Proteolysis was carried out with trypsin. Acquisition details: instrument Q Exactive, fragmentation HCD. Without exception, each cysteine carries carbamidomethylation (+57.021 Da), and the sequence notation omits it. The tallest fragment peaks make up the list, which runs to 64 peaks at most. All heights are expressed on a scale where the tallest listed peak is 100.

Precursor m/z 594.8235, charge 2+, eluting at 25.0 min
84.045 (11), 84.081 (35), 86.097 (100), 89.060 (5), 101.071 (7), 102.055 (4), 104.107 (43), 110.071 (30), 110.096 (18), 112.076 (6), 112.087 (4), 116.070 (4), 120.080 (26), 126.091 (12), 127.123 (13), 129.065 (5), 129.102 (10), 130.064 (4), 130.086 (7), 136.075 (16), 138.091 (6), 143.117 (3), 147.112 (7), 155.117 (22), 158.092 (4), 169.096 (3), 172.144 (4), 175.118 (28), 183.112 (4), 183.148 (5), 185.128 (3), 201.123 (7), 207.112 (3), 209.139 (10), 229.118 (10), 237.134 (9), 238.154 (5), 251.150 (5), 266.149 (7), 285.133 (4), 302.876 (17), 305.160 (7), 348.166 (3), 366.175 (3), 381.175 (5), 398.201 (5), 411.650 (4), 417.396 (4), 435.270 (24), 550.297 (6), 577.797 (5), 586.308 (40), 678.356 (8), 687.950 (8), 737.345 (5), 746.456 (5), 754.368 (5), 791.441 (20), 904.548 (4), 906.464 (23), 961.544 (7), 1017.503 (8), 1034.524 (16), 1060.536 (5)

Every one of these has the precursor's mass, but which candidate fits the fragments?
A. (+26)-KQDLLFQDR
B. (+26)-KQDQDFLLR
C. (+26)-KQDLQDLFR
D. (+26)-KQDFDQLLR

Answer C: (+26)-KQDLQDLFR. Match counts for b and y ions: 7 for A, 6 for B, 10 for C and 6 for D.

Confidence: 0.90
Peak annotations:
mz,ion
86.097,imm L/I
586.308,parent-17^2
84.081,imm K-17
175.118,y1
120.080,imm F
435.270,y3
906.464,y7
155.117,b1
791.441,y6
1034.524,y8
127.123,a1
84.045,imm Q-17
229.118,internal-DL
1017.503,y8-17
678.356,y5
266.149,b2-17
305.160,y2-17
201.123,internal-DL-28
101.071,imm Q
550.297,y4
737.345,b6-17
398.201,b3
381.175,b3-17
754.368,b6
158.092,y1-17
112.087,imm R-17